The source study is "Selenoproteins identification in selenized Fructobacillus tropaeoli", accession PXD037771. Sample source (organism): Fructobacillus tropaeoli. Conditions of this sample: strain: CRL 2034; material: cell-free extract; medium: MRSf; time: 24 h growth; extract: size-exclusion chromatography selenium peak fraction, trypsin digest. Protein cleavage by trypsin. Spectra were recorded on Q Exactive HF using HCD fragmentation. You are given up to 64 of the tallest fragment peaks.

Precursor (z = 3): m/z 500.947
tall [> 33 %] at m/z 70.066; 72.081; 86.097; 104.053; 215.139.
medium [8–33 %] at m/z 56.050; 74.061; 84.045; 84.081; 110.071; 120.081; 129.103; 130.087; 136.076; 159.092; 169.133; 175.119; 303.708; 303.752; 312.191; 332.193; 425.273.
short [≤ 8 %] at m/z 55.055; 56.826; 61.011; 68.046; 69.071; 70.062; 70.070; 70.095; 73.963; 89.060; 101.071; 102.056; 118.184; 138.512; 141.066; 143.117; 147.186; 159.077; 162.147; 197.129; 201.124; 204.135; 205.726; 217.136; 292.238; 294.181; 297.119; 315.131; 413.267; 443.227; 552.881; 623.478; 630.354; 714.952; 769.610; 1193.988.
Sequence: IPTIIMMAGLQGAGK (prob. 90%)
Modifications: none; Elemental formula: C66H117N17O18S2; Share of listed intensity explained: 43%; Cleavages seen: 6 of 14; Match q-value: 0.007; Protein match: Signal recognition particle protein (ffh, A0ABN9YNE9); Organism: Fructobacillus tropaeoli; Neutral mass: 1499.819 Da
Labelled peaks:
74.061: y(1)(2+)
204.135: y(2)
332.193: y(4)
630.354: y(7)
312.191: b(3)
425.273: b(4)
129.103: y(1)-18
130.087: y(1)-17
443.227: y(5)-17
294.181: b(3)-18
70.066: imm(P)
84.045: imm(Q-17)
84.081: imm(K-17)
86.097: imm(L/I)
101.071: imm(Q)
104.053: imm(M)